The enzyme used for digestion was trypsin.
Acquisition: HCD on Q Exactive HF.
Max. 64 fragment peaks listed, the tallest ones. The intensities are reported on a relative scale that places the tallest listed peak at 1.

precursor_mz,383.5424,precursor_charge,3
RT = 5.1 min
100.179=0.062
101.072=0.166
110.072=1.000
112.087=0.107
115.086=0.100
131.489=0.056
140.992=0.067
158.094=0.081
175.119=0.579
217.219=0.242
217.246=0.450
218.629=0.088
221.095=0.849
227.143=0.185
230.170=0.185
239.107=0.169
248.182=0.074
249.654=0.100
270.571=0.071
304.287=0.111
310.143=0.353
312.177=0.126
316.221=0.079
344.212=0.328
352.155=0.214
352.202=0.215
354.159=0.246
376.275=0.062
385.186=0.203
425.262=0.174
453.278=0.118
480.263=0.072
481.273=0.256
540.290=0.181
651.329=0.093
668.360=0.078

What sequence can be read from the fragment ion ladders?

Precursor neutral mass is 1147.605 Da (m/z 383.5424, charge state 3+).

Take water plus a proton (19.018) as the start and read the y series from the C-terminus:
y1 175.119: +156.101 = R
y2 312.177: +137.058 = H
y3 425.262: +113.085 = L/I
y4 540.290: +115.028 = D
Gap from the last y ion to MH+: 608.32 = a gap (residues unknown)

b ladder, read from the N-terminal end, beginning with a proton (1.007):
b1 344.212: +343.205 = N with the terminal +229.16
b2 481.273: +137.061 = H

b 481.273 plus y 540.290 differs from the neutral mass plus two protons by 128.06 = Q

Assigned peptide (tmt)-NHQDLHR, theoretical mass 1147.605 Da. Note that the steps do not separate L from I.

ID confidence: 99%
Identified fragments: 175.12 (y1) | 312.18 (y2) | 425.26 (y3) | 540.29 (y4) | 344.21 (b1) | 481.27 (b2) | 158.09 (y1-NH3) | 651.33 (y5-NH3) | 316.22 (a1) | 453.28 (a2) | 101.07 (Q immonium) | 110.07 (H immonium) | 112.09 (R-NH3 immonium) | 230.17 (intact tag)